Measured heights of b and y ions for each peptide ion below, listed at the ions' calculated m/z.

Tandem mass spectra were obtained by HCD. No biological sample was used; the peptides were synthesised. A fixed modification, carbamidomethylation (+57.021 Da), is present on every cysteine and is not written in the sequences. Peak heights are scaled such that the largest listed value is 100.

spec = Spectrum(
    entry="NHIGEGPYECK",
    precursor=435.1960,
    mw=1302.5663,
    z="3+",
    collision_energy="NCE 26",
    mz=np.array([868.395, 753.324, 696.302, 608.279, 599.249, 551.257, 436.186, 422.215, 377.165, 365.193, 353.169, 348.655, 307.143, 304.643, 276.132, 252.109, 147.113]),
    intensity=np.array([2, 11, 26, 76, 86, 21, 29, 16, 22, 26, 5, 100, 29, 3, 4, 29, 6]),
    annotation=["b8", "y6", "y5", "b6", "y4", "b5", "y3", "b4", "y6^2", "b3", "b7^2", "y5^2", "y2", "b6^2", "b5^2", "b2", "y1"]
)

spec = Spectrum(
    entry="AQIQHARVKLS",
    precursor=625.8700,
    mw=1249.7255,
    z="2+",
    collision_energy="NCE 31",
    mz=np.array([1051.637, 1032.606, 938.553, 810.494, 805.443, 673.436, 649.342, 602.398, 590.352, 578.305, 573.349, 526.322, 516.807, 469.780, 452.759, 347.229, 313.187, 219.134, 200.103, 110.071]),
    intensity=np.array([32, 8, 35, 46, 7, 19, 7, 9, 7, 8, 83, 23, 100, 6, 11, 12, 15, 6, 81, 4]),
    annotation=["y9", "b9", "y8", "y7", "b7", "y6", "b6", "y5", "y10^2", "b5", "b10^2", "y9^2", "b9^2", "y8^2", "b8^2", "y3", "b3", "y2", "b2", "immonium H"]
)

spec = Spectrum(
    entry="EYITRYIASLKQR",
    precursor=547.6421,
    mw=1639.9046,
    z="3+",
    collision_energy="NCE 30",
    mz=np.array([1097.563, 1010.531, 978.573, 939.493, 826.409, 815.510, 756.438, 733.904, 702.426, 674.907, 663.346, 631.389, 618.365, 567.841, 544.357, 489.790, 470.250, 431.272, 413.708, 408.259, 406.197, 351.716, 316.198, 303.178, 293.113, 272.682, 216.140, 175.119]),
    intensity=np.array([2, 3, 1, 4, 8, 4, 21, 2, 47, 100, 4, 38, 55, 10, 14, 2, 1, 28, 3, 3, 1, 12, 14, 11, 17, 7, 4, 12]),
    annotation=["b9", "b8", "y8", "b7", "b6", "y7", "y12^2", "b12^2", "y6", "y11^2", "b5", "y5", "y10^2", "y9^2", "y4", "y8^2", "b7^2", "y3", "b6^2", "y7^2", "b3", "y6^2", "y5^2", "y2", "b2", "y4^2", "y3^2", "y1"]
)

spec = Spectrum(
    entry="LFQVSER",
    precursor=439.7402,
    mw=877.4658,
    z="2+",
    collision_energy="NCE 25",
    mz=np.array([765.389, 618.321, 490.262, 391.194, 389.218, 383.198, 309.664, 304.162, 261.160, 175.119]),
    intensity=np.array([22, 100, 38, 21, 10, 11, 6, 2, 22, 4]),
    annotation=["y6", "y5", "y4", "y3", "b3", "y6^2", "y5^2", "y2", "b2", "y1"]
)

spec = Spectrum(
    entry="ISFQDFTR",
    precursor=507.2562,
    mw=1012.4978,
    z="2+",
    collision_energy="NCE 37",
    mz=np.array([900.421, 813.389, 666.321, 538.262, 423.235, 407.198, 276.167, 201.123, 175.119]),
    intensity=np.array([100, 50, 40, 38, 41, 2, 7, 14, 15]),
    annotation=["y7", "y6", "y5", "y4", "y3", "y6^2", "y2", "b2", "y1"]
)

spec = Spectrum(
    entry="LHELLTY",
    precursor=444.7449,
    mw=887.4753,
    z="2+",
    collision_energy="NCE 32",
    mz=np.array([707.409, 606.361, 493.277, 380.193, 354.208, 283.129, 251.150, 182.081]),
    intensity=np.array([6, 23, 65, 92, 2, 29, 52, 100]),
    annotation=["b6", "b5", "b4", "b3", "b6^2", "y2", "b2", "y1"]
)

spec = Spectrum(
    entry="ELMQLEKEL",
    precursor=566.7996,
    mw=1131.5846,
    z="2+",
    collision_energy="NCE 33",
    mz=np.array([1003.549, 1001.497, 890.465, 872.455, 744.360, 631.366, 615.317, 518.282, 502.233, 445.736, 389.239, 380.216, 374.174, 261.145, 243.134, 132.102]),
    intensity=np.array([1, 6, 23, 6, 3, 38, 5, 32, 20, 5, 58, 2, 7, 5, 100, 27]),
    annotation=["y8", "b8", "y7", "b7", "b6", "y5", "b5", "y4", "b4", "y7^2", "y3", "y6^2", "b3", "y2", "b2", "y1"]
)